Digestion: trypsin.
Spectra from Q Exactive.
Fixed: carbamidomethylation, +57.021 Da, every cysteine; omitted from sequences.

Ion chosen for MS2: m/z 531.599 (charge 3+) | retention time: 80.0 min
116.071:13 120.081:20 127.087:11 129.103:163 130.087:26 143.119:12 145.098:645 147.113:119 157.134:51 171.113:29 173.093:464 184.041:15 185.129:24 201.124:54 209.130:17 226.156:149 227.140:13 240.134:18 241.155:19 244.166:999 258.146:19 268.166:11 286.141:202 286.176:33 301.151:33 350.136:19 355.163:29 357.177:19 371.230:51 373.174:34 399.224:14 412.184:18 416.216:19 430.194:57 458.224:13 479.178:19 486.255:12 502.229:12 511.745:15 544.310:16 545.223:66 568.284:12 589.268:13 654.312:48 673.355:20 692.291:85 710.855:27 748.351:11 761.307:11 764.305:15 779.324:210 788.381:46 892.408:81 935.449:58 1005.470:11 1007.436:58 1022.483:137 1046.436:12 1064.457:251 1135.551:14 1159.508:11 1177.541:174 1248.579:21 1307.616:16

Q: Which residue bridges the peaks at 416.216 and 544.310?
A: Taking the difference yields 128.094, in agreement with lysine (K), residue mass 128.095.

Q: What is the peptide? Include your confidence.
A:
1. TALGDISFDEKGDPK, 0.99

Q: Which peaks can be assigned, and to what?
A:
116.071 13 ?
120.081 20 imm(F)
127.087 11 ?
129.103 163 y1-H2O
130.087 26 y1-NH3
143.119 12 int(LG-CO)
145.098 645 a2
147.113 119 y1
157.134 51 int(AL-CO)
171.113 29 int(LG)
173.093 464 b2
184.041 15 ?
185.129 24 int(AL)
201.124 54 int(IS)
209.130 17 ?
226.156 149 y2-H2O
227.140 13 y2-NH3
240.134 18 int(EK-H2O)
241.155 19 ?
244.166 999 y2
258.146 19 int(EK)
268.166 11 b3-H2O
286.141 202 int(LGD)
286.176 33 b3
301.151 33 int(KGD)
350.136 19 int(SFD)
355.163 29 int(DEK-H2O)
357.177 19 int(ALGD)
371.230 51 ?
373.174 34 int(DEK)
399.224 14 int(LGDI)
412.184 18 ?
416.216 19 y4
430.194 57 int(DEKG)
458.224 13 b5
479.178 19 int(SFDE)
486.255 12 ?
502.229 12 ?
511.745 15 y9++
544.310 16 y5
545.223 66 ?
568.284 12 y10++
589.268 13 ?
654.312 48 y12++
673.355 20 y6
692.291 85 ?
710.855 27 y13++
748.351 11 ?
761.307 11 ?
764.305 15 ?
779.324 210 ?
788.381 46 y7
892.408 81 ?
935.449 58 y8
1005.470 11 ?
1007.436 58 ?
1022.483 137 y9
1046.436 12 ?
1064.457 251 ?
1135.551 14 ?
1159.508 11 ?
1177.541 174 ?
1248.579 21 ?
1307.616 16 y12

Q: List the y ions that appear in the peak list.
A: y1, y2, y4, y5, y6, y7, y8, y9, y10, y12 and y13.

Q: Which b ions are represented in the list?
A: b2, b3 and b5.

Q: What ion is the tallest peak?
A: m/z 244.166 represents y2, namely the last 2 residues (PK), charge 1+.